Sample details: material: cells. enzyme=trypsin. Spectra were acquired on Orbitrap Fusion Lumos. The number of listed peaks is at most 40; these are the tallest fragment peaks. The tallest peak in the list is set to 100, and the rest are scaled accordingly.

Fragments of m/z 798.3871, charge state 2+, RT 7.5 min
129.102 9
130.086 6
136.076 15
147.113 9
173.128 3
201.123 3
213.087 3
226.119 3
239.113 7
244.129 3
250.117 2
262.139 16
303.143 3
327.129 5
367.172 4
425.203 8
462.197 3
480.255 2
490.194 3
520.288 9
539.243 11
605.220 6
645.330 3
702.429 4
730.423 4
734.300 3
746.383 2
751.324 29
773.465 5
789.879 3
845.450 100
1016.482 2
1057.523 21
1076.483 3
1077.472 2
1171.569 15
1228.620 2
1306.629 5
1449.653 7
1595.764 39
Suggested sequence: VTYRPLDPDNYDK
Posterior probability: 0.99
Elemental formula: C71H106N18O24
Bonds covered: 8 of 12
Observed mass: 1594.760 Da
Order not shown by the fragments: V1-T2, Y3-R4, P5-L6, P8-D9
Fragment assignments: 845.450 b7, 1595.764 precursor, 751.324 y6, 1057.523 b9, 262.139 y2, 136.076 imm. Y, 1171.569 b10, 539.243 y4, 520.288 b4, 147.113 y1, 129.102 y1-H2O, 425.203 y3, 1449.653 b12, 130.086 y1-NH3, 605.220 int(PDNYD), 327.129 int(PDN), 730.423 b6, 702.429 a6, 1076.483 y9, 173.128 a2, 734.300 y6-NH3, 789.879 precursor-NH3 2+, 213.087 int(DP), 201.123 b2, 244.129 y2-H2O, 490.194 int(PDNY)